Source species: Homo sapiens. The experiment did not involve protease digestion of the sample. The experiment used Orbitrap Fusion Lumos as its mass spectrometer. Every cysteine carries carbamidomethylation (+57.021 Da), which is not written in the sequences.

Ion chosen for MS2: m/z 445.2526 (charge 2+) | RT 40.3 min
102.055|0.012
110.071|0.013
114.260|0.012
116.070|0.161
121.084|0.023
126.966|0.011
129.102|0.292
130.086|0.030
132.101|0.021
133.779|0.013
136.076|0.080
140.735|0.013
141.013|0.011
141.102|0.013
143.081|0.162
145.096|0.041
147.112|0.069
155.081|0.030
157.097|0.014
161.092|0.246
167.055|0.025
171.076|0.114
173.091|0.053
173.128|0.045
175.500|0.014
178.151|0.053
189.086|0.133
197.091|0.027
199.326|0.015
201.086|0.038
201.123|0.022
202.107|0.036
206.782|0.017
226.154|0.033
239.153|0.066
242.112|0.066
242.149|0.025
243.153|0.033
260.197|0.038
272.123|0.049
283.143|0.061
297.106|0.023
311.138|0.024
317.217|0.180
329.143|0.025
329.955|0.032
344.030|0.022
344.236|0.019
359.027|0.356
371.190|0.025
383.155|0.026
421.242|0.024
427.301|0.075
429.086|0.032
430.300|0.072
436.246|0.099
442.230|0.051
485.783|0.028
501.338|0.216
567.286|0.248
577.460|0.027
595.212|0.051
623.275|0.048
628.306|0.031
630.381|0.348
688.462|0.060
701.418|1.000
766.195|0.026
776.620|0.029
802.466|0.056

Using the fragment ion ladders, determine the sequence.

A neutral mass of 888.491 Da follows from the precursor at m/z 445.2526 with charge 2+.

y ladder from the C-terminus, baseline water + proton = 19.018:
y1 147.112: +128.094 = K
y2 260.197: +113.085 = L/I
y3 317.217: +57.020 = G
y4 430.300: +113.083 = L/I
y5 501.338: +71.038 = A
y6 630.381: +129.043 = E
y7 701.418: +71.037 = A
y8 802.466: +101.048 = T
Whole peptide (MH+) minus the last y ion: 87.03 = S

The assignment is STAEAIGLK, and calculation gives its mass as 888.492 Da. Caveat: nothing in these steps tells L from I.

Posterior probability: 0.99
Ion assignments: 102.055 [E immonium]; 129.102 [y1-H2O]; 130.086 [y1-NH3]; 145.096 [int(TA-CO)]; 147.112 [y1]; 155.081 [int(TA-H2O)]; 161.092 [a2]; 171.076 [b2-H2O]; 173.091 [int(TA)]; 189.086 [b2]; 201.086 [int(AE)]; 242.112 [b3-H2O]; 242.149 [int(AIG)]; 260.197 [y2]; 272.123 [int(AEA)]; 317.217 [y3]; 371.190 [int(EAIG)]; 430.300 [y4]; 436.246 [p-H2O²⁺]; 501.338 [y5]; 630.381 [y6]; 701.418 [y7]; 802.466 [y8]